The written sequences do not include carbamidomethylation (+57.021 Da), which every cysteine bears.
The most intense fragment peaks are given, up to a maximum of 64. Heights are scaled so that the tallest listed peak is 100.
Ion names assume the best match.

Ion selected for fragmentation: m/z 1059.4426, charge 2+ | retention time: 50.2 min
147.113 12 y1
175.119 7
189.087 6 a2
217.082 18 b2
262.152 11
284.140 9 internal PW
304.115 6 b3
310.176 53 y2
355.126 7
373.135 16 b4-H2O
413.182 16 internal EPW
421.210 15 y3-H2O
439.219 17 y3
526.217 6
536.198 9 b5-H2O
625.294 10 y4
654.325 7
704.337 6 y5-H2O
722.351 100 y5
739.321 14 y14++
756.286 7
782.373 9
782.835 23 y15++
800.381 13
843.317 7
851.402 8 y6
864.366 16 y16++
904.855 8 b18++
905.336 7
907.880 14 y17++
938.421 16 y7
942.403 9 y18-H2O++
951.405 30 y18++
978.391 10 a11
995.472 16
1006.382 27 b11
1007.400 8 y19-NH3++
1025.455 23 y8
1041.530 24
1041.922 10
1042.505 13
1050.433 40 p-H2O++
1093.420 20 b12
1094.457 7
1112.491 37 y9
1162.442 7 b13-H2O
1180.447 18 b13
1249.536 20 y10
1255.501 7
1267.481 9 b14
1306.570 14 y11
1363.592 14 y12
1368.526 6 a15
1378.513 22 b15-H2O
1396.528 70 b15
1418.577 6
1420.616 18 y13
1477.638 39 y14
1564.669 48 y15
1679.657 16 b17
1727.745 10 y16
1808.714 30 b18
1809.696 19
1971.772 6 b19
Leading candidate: SESSYSGGGGHSSSEPWEYK, 99%
Precursor error: +4.5 ppm
Taxon: Homo sapiens
Stretches of unproven order: S1-E2

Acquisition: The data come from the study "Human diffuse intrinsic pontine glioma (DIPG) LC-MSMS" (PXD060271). Sampled organism(s): Homo sapiens. Experimental condition: material: cells; extract: anti-Flag immunoprecipitation. enzyme=trypsin. The fragmentation method was HCD, and the measurements were made on Q Exactive HF.